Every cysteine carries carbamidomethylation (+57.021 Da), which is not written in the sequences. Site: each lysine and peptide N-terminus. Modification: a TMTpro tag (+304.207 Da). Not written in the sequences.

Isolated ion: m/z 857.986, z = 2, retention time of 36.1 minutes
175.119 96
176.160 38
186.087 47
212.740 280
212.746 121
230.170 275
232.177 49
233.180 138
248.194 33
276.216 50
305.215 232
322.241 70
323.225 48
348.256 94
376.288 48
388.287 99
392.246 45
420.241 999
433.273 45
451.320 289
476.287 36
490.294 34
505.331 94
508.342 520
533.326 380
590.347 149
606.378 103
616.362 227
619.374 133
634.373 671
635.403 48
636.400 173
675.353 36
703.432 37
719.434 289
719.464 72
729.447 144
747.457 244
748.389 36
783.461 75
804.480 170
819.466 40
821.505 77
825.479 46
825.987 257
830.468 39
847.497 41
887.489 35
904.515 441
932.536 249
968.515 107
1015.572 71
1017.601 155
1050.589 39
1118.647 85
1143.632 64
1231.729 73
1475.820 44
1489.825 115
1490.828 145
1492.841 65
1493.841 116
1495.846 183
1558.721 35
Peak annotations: y1 +K 451.320 | y2 +G 508.342 | y3 +Q 636.400 | y6 +GQM[+15.9949] 968.515 | b1 +D 420.241 | b2 +L 533.326 | b3 +T 634.373 | b4 +I 747.457 | b5 +G 804.480 | b6 +Q 932.536 | y3-NH3 619.374 | y4-CH4SO 719.434 | y5-CH4SO 847.497 | y6-CH4SO 904.515 | y7-CH4SO 1017.601 | y8-CH4SO 1118.647 | y9-CH4SO 1231.729 | b3-H2O 616.362 | b4-H2O 729.447 | b7-CH4SO 1015.572 | b8-CH4SO 1143.632 | a1 392.246 | a2 505.331 | a3 606.378 | a4 719.464 | p-CH4SO^2+ 825.987 | internal GQ 186.087 | tag ion 305.215
Best match: DLTIGQM[+15.9949]QGK (99%)
Formula: C61[13C]14H129N15[15N]4O23S
Explained intensity: 69%
Cleavages seen: 9 of 9
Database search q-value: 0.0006
Precursor neutral mass: 1713.957 Da
Order taken from the database: none

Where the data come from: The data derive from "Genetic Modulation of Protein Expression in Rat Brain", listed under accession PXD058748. The sample comes from Rattus norvegicus. The sample: material: whole brain. Digest: trypsin. Measured on Orbitrap Fusion (HCD).